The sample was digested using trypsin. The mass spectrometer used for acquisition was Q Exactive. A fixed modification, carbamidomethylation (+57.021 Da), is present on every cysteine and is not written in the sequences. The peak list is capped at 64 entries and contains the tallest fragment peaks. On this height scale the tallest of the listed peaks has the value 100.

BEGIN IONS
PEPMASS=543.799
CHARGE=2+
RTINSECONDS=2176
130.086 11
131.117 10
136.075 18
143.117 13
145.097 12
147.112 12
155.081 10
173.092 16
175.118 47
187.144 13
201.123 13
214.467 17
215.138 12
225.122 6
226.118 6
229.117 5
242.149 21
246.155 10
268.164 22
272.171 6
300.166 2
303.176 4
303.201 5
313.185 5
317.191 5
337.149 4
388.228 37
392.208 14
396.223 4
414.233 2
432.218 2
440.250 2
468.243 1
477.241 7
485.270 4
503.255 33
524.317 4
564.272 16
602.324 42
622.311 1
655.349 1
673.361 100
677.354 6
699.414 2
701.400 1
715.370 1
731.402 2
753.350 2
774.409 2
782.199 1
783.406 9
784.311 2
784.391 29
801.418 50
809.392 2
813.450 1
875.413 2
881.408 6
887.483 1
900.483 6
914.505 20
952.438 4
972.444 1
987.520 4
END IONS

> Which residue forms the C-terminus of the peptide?
R (arginine).

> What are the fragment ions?
175.118 y1, 246.155 y2, 317.191 y3, 388.228 y4, 503.255 y5, 602.324 y6, 673.361 y7, 801.418 y8, 914.505 y9, 173.092 b2, 414.233 b4, 485.270 b5, 300.166 y3-NH3, 655.349 y7-H2O, 783.406 y8-H2O, 784.391 y8-NH3, 392.208 y8-H2O++, 155.081 b2-H2O, 268.164 b3-H2O, 396.223 b4-H2O, 468.243 b5-NH3, 145.097 a2, 187.144 TL-CO internal, 215.138 TL internal, 242.149 LQ internal, 313.185 LQA internal

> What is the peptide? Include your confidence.
ATLQAVDAAAR (0.99)